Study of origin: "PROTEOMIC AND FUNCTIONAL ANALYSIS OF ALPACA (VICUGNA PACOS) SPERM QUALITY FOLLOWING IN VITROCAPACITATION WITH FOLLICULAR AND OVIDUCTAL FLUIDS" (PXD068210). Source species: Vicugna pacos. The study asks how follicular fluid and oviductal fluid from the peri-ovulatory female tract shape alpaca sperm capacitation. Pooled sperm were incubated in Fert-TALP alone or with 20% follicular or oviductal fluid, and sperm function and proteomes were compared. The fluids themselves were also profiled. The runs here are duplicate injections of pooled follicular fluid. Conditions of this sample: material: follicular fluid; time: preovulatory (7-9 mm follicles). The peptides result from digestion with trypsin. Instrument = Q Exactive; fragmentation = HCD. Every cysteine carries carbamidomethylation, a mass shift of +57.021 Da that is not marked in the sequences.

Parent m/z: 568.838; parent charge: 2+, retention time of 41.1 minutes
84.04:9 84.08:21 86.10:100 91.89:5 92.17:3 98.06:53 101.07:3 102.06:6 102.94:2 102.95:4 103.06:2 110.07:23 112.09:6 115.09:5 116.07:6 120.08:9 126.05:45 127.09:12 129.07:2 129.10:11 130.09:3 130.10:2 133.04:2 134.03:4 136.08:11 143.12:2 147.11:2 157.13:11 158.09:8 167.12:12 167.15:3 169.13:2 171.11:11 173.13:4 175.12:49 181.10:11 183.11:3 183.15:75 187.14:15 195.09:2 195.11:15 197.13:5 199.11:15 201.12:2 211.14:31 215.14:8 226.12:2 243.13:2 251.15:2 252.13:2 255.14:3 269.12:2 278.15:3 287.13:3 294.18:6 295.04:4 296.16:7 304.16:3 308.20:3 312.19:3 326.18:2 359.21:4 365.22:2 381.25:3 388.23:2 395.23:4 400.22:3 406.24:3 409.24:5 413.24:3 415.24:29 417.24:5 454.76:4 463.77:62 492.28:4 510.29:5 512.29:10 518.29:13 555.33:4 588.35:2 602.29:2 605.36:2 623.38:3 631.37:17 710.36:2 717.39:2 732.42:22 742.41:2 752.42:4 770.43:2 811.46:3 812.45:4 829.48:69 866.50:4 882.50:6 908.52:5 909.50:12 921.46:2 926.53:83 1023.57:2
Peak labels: immonium L/I at 86.10, y8 at 926.53, a2 at 183.15, y7 at 829.48, y8^2 at 463.77, y1 at 175.12, b2 at 211.14, y7^2 at 415.24, y6 at 732.42, y5 at 631.37, internal PT at 199.11, internal TL-CO at 187.14, internal PP at 195.11, y4 at 518.29, internal PP-CO at 167.12, y8-NH3 at 909.50, internal PT-CO at 171.11, internal PT-H2O at 181.10, y9^2 at 512.29, immonium E-H2O at 84.04, internal TL at 215.14, y1-NH3 at 158.09, internal PPT at 296.16, immonium E at 102.06, internal PTL-H2O at 294.18, immonium R-NH3 at 112.09, internal PPTL at 409.24, y3 at 417.24, y8-H2O at 908.52, internal PPTLT at 510.29, internal TL-H2O at 197.13, y8-H2O^2 at 454.76, y7-NH3 at 812.45, internal PTLT at 413.24, y7-H2O^2 at 406.24, y2 at 304.16, y7-H2O at 811.46, b3 at 308.20, internal PPTLTL at 623.38, y2-NH3 at 287.13, internal PPT-H2O at 278.15, internal PTL at 312.19, y3-NH3 at 400.22, y9 at 1023.57, internal LE at 243.13
Plausible peptides:
#1 LPPPTLTLER 0.99
Formula: C52H89N13O15 | Calculated mass: 1135.6601 Da | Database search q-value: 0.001 | Protein match: Alpha-1B-glycoprotein isoform X1 (A1BG, A0A6J0B390) | Species: Vicugna pacos | Residues the ladder does not order: none